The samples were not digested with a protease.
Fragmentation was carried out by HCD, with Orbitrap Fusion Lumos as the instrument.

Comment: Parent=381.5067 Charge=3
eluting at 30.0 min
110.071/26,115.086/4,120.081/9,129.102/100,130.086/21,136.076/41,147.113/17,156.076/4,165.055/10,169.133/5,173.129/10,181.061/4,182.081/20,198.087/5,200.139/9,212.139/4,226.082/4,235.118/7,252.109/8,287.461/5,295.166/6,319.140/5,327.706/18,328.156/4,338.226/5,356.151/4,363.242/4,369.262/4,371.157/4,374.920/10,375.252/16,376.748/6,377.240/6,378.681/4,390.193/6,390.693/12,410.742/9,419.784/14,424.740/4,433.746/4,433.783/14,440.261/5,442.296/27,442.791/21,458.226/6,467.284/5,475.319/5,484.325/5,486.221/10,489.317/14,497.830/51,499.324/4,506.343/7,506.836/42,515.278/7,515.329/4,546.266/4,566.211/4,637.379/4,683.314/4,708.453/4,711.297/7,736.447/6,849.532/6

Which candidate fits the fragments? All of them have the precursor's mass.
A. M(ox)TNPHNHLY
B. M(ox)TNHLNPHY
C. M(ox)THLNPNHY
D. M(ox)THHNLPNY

M(ox)TNPHNHLY, labeled A.

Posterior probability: 99%
Fragment ions:
m/z 110.071: Imm-H
m/z 136.076: Imm-Y
m/z 182.081: y1+
m/z 295.166: y2+
m/z 356.151: b6++
m/z 390.693: y6++
m/z 546.266: y4+
m/z 711.297: b6+